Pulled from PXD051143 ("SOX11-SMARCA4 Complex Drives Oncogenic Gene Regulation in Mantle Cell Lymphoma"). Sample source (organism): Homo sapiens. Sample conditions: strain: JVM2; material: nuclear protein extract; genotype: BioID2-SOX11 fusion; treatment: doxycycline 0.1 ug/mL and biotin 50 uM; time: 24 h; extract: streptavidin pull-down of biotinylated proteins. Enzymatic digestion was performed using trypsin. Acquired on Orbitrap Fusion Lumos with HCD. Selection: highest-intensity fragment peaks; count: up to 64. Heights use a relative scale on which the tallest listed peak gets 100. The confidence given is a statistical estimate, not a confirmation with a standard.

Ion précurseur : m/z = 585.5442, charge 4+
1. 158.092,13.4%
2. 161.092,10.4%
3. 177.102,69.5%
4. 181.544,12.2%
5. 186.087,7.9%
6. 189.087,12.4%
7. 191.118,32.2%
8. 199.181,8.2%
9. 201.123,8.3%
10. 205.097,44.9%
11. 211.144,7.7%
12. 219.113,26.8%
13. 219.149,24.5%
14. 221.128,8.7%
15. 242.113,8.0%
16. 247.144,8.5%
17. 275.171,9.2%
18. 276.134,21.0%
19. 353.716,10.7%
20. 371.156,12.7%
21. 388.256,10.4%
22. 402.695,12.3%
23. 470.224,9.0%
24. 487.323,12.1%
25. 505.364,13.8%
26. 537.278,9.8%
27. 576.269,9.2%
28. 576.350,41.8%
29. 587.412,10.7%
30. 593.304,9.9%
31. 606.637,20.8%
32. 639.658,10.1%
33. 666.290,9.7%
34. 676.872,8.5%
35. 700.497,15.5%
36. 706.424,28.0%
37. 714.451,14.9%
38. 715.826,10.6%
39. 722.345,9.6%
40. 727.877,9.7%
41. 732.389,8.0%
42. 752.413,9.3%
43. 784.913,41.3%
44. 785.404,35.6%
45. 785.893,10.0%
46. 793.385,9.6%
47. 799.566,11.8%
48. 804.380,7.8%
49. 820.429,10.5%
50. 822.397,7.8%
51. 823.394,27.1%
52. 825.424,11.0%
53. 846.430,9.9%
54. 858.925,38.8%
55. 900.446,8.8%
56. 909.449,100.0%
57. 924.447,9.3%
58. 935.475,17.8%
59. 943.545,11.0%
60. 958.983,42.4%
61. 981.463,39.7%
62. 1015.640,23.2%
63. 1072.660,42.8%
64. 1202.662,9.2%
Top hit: GFAFVTFDDHDSVDK[+58.0055]IVIQK (65%); alternatively anything else (35%)
Annotated peaks: 275.171 [y2], 388.256 [y3], 487.323 [y4], 1202.662 [y10], 727.877 [y12(2+)], 858.925 [y14(2+)], 909.449 [y15(2+)], 606.637 [y15(3+)], 958.983 [y16(2+)], 639.658 [y16(3+)], 205.097 [b2], 276.134 [b3], 900.446 [y15-H2O(2+)], 177.102 [a2]